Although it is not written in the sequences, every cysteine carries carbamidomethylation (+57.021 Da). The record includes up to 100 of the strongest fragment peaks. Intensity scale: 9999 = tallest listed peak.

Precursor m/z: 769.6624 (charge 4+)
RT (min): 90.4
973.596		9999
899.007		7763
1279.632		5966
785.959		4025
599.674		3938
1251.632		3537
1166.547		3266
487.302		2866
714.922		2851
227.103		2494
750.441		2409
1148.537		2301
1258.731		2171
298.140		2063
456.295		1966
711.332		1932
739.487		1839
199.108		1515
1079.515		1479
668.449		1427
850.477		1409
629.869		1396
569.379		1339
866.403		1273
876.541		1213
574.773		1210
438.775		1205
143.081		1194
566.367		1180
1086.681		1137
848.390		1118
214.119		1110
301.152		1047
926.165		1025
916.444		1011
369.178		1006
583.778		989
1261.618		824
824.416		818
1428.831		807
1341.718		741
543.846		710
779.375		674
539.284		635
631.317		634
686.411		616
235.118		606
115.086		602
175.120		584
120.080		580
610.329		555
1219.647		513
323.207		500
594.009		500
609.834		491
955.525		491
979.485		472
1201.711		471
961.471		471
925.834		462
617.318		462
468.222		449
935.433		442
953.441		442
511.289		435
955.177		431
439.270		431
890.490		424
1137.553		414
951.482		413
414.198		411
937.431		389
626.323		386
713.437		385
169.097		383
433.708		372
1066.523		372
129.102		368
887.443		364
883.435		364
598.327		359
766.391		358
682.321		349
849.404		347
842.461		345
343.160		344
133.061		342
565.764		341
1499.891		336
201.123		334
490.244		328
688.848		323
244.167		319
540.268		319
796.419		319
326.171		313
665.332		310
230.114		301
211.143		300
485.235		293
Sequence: AAASPPRDPTDSLPEAAGLGDIPHAVLPLAR
Match probability: 0.99
Modifications: none
Theoretical neutral mass: 3074.6149 Da
Precursor error: +1.8 ppm
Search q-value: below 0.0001
Source protein: Uncharacterized protein (TGME49_312420, S8EY22)
Position in protein: 628-658
Organism: Toxoplasma gondii
Explained peaks: {"y1 +R": 175.120, "y4 +PLA": 456.295, "y5 +L": 569.379, "y6 +V": 668.449, "y7 +A": 739.487, "y8 +H": 876.541, "y8²⁺": 438.775, "y9 +P": 973.596, "y9²⁺": 487.302, "y10 +I": 1086.681, "y10²⁺": 543.846, "y11 +D": 1201.711, "y12 +G": 1258.731, "y12²⁺": 629.869, "y13²⁺ +L": 686.411, "y14 +G": 1428.831, "y14²⁺": 714.922, "y15²⁺ +A": 750.441, "y16²⁺ +A": 785.959, "y17²⁺ +E": 850.477, "y18²⁺ +P": 899.007, "y18³⁺": 599.674, "y27³⁺": 925.834, "b2 +AA": 143.081, "b3 +A": 214.119, "b4 +S": 301.152, "b8": 766.391, "b11 +PTD": 1079.515, "b12 +S": 1166.547, "b12²⁺": 583.778, "b13 +L": 1279.632, "b14²⁺ +P": 688.848, "y4-NH3": 439.270, "y18-NH3²⁺": 890.490, "b12-H2O": 1148.537, "b12-H2O²⁺": 574.773, "b13-H2O": 1261.618, "b13-H2O²⁺": 631.317, "a2": 115.086, "a13": 1251.632, "int(PT)": 199.108, "int(SL)": 201.123, "int(LP)": 211.143, "int(PE)": 227.103, "int(AAS)": 230.114, "int(PH)": 235.118, "int(PEA)": 298.140, "int(DIP)": 326.171, "int(GLGD)": 343.160, "int(PEAA)": 369.178, "int(PEAAGL)": 539.284, "int(PRDPTD)": 682.321, "y27³⁺ iso1": 926.165}

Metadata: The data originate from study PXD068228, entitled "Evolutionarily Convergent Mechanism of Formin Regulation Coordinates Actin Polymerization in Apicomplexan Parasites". The sample material stems from Toxoplasma gondii ME49. The sample: strain: ME49; extract: in-gel tryptic digest. Proteins were proteolysed with trypsin. Data were collected on Orbitrap Eclipse.